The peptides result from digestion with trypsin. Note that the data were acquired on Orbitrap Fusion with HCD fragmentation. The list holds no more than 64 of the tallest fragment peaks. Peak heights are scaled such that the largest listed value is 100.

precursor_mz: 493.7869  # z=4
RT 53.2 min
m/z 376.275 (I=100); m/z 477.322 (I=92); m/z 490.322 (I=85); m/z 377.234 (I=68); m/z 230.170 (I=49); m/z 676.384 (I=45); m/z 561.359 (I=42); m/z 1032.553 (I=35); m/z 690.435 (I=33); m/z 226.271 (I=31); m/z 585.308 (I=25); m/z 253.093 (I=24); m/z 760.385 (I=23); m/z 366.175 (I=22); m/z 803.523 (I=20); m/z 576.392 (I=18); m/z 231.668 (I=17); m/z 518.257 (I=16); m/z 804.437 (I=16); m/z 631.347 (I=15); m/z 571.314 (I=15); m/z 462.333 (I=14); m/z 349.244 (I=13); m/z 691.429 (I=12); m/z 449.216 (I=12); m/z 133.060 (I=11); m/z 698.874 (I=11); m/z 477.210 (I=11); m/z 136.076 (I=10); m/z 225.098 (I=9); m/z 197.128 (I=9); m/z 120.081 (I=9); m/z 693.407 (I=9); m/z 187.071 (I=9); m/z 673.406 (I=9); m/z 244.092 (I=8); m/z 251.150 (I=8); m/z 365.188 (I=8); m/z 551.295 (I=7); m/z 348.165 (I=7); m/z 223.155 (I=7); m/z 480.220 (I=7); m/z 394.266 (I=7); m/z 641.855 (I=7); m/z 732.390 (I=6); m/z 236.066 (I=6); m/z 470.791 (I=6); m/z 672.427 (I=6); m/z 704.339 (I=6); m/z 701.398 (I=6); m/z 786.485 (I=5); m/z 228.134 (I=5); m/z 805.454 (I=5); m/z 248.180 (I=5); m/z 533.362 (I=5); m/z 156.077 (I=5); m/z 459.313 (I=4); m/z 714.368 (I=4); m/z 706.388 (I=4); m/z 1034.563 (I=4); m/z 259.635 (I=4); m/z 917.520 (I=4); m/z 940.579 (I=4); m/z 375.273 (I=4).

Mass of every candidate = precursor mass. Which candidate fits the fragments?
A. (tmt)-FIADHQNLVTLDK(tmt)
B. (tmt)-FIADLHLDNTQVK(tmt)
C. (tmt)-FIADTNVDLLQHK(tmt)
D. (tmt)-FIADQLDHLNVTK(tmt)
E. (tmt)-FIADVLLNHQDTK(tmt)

D, i.e. (tmt)-FIADQLDHLNVTK(tmt). The matched b and y ions number 6 for A, 6 for B, 6 for C, 18 for D and 7 for E.

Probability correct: 0.99
Fragment annotation:
376.28 y1
477.32 y2
490.32 b2
377.23 b1
230.17 cleaved tag
676.38 b4
561.36 b3
1032.55 b7
690.44 y4
585.31 b8++
253.09 internal DH
366.18 internal LDH
803.52 y5
576.39 y3
804.44 b5
462.33 a2
349.24 a1
698.87 b10++
225.10 internal DH-CO
120.08 imm. F
187.07 internal AD
673.41 y4-NH3
244.09 internal DQ
251.15 internal HL
223.16 internal HL-CO
480.22 internal DHLN
641.86 b9++
470.79 y6++
672.43 y4-H2O
786.49 y5-NH3
228.13 internal LN
533.36 a3
459.31 y2-H2O
706.39 y10++
917.52 b6
940.58 y6